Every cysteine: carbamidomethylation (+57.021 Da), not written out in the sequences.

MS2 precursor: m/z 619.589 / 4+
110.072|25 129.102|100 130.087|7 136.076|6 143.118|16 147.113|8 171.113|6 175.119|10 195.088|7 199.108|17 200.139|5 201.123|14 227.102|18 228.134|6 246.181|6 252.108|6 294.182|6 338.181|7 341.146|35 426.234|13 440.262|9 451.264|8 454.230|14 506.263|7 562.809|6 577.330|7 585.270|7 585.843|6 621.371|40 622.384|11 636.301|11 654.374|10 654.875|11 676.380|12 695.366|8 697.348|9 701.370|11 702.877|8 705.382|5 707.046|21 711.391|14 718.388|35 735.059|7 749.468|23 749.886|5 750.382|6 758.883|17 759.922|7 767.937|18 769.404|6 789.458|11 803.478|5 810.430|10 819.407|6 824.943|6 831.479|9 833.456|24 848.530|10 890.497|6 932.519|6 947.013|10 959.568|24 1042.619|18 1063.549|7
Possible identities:
1) GIIYRDLKPENIMLNHQGHVK	99%
Monoisotopic mass: 2474.3216 Da
Backbone bonds with an ion: 10 of 20
Protein: Ribosomal protein S6 kinase beta-1 (RPS6KB1, P23443)
Precursor neutral mass: 2474.327 Da
Assignments:
110.072|25 [H immonium] 129.102|100 [y1-H2O] 130.087|7 [y1-NH3] 136.076|6 [Y immonium] 143.118|16 [a2] 147.113|8 [y1] 171.113|6 [b2] 175.119|10 [?] 195.088|7 [?] 199.108|17 [?] 200.139|5 [?] 201.123|14 [?] 227.102|18 [?] 228.134|6 [?] 246.181|6 [y2] 252.108|6 [?] 294.182|6 [?] 338.181|7 [?] 341.146|35 [int PEN] 426.234|13 [?] 440.262|9 [y4] 451.264|8 [?] 454.230|14 [int PENI] 506.263|7 [y13+++] 562.809|6 [?] 577.330|7 [?] 585.270|7 [int PENIM] 585.843|6 [?] 621.371|40 [?] 622.384|11 [?] 636.301|11 [?] 654.374|10 [?] 654.875|11 [?] 676.380|12 [?] 695.366|8 [?] 697.348|9 [?] 701.370|11 [b6-NH3] 702.877|8 [?] 705.382|5 [y6] 707.046|21 [?] 711.391|14 [?] 718.388|35 [b6] 735.059|7 [?] 749.468|23 [?] 749.886|5 [y13-H2O++] 750.382|6 [y13-NH3++] 758.883|17 [y13++] 759.922|7 [?] 767.937|18 [?] 769.404|6 [?] 789.458|11 [?] 803.478|5 [a7] 810.430|10 [?] 819.407|6 [?] 824.943|6 [?] 831.479|9 [b7] 833.456|24 [?] 848.530|10 [?] 890.497|6 [?] 932.519|6 [y8] 947.013|10 [?] 959.568|24 [b8] 1042.619|18 [?] 1063.549|7 [y9]

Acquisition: The origin of the sample is Homo sapiens. The proteins had been digested by trypsin. Fragmentation by HCD.